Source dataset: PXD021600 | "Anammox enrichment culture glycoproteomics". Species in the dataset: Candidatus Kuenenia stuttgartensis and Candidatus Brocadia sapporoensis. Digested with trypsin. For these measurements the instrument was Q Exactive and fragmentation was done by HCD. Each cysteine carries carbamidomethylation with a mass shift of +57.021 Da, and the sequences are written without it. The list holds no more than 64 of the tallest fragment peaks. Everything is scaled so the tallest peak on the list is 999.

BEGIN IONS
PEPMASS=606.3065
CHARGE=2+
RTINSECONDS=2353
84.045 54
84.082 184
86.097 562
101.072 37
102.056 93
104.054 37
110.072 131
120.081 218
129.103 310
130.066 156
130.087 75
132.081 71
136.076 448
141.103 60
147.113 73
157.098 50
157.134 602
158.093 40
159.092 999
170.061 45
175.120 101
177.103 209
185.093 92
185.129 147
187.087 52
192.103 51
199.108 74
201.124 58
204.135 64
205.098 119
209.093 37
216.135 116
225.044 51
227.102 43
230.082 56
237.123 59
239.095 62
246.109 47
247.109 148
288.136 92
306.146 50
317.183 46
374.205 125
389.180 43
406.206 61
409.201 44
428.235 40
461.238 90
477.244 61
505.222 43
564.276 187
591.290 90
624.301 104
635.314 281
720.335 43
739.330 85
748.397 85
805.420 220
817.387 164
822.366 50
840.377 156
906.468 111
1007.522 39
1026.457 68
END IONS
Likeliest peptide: GFTTGLASAGSSR
P(correct): 99%
PTMs: none | Chemical formula: C50H82N16O19 | Calculated monoisotopic mass: 1210.5942 Da | Error: +3.5 ppm | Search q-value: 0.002 | Source protein: S-layer protein (KsCSTR_09970, A0A6G7GLF5) | Organism: Kuenenia stuttgartiensis | Measured neutral mass: 1210.598 Da | Termini: one end was not made by the enzyme | Order not shown by the fragments: G1-F2, G10-S12
Matched peaks:
- 86.097: imm L/I
- 120.081: imm F
- 158.093: y1-NH3+
- 175.120: y1+
- 177.103: a2+
- 187.087: b2-H2O+
- 205.098: b2+
- 288.136: b3-H2O+
- 306.146: b3+
- 389.180: b4-H2O+
- 406.206: y4+
- 477.244: y5+
- 564.276: y6+
- 635.314: y7+
- 748.397: y8+
- 805.420: y9+
- 906.468: y10+
- 1007.522: y11+